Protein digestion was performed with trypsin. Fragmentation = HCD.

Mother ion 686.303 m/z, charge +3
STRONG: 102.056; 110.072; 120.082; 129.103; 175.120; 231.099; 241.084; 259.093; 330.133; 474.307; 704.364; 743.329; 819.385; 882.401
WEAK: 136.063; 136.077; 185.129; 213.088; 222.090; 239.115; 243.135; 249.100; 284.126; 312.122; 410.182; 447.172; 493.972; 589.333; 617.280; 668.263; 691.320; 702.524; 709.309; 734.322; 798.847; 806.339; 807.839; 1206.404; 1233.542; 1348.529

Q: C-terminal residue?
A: Arginine, symbol R.

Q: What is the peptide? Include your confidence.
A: EEAIEHN[+0.9840]YGGHDDDLSVR 99%

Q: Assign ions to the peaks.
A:
imm H	110.072
y7	819.385
y4	474.307
a2	231.099
b2	259.093
a1	102.056
y13++	743.329
b3	330.133
b2-H2O	241.084
y1	175.120
y6	704.364
y14++	807.839
y11++	617.280
int. IE	243.135
b7-H2O	806.339
y11	1233.542
y5	589.333
y13-H2O++	734.322
y14-H2O++	798.847
b12-H2O++	668.263
b3-H2O	312.122
int. AI	185.129
imm Y	136.077
b6	709.309

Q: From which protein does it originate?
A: Ubiquitin carboxyl-terminal hydrolase 7 (USP7, Q93009), residues 491 to 508.

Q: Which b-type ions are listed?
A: b2, b3 and b6.

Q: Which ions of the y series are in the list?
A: y1, y4, y5, y6, y7, y11, y13 and y14.